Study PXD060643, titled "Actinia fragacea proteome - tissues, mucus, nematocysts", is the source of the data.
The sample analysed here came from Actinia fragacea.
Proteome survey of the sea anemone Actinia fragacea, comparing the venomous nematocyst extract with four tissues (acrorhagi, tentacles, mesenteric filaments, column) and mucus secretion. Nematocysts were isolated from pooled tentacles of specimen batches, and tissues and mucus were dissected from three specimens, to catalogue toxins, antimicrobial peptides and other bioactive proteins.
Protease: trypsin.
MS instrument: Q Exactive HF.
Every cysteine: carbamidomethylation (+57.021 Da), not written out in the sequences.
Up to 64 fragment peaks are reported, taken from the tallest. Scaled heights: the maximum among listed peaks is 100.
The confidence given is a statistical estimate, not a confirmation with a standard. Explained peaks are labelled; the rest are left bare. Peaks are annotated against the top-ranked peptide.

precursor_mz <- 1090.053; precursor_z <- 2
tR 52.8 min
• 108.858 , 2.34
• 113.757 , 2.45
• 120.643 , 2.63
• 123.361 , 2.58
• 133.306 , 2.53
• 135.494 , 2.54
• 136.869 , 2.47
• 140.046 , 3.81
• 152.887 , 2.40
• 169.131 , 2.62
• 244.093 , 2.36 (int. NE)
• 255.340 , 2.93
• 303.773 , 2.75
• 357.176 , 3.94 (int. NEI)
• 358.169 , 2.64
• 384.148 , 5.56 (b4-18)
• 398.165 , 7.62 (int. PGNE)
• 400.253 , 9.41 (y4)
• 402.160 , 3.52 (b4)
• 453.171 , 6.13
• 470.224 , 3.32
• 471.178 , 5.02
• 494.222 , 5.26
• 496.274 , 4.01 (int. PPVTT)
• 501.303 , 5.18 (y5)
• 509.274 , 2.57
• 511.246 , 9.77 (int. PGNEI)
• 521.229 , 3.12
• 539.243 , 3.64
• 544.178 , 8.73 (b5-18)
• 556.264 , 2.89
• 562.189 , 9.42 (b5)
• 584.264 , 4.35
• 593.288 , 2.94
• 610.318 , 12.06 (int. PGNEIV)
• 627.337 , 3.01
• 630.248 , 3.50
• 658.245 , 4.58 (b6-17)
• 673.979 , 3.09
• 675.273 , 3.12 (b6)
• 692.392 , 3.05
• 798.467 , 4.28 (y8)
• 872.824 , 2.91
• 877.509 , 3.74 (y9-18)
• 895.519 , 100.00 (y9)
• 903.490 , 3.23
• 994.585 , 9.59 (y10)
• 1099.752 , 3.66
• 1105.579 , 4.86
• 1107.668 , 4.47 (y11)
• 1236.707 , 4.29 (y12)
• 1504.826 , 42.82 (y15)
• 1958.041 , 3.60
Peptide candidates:
1) ESANCIPGNEIVPPVTTPVGK (confidence 99%)
PTMs: only the fixed ones
Molecular formula: C94H155N25O32S
Intensity explained: 71%
Bond coverage: 10 of 20
Protein match: Deaminated glutathione amidase-like (LOC116294872, A0A6P8I0L1)
Residues: 202-222
Neutral mass: 2178.091 Da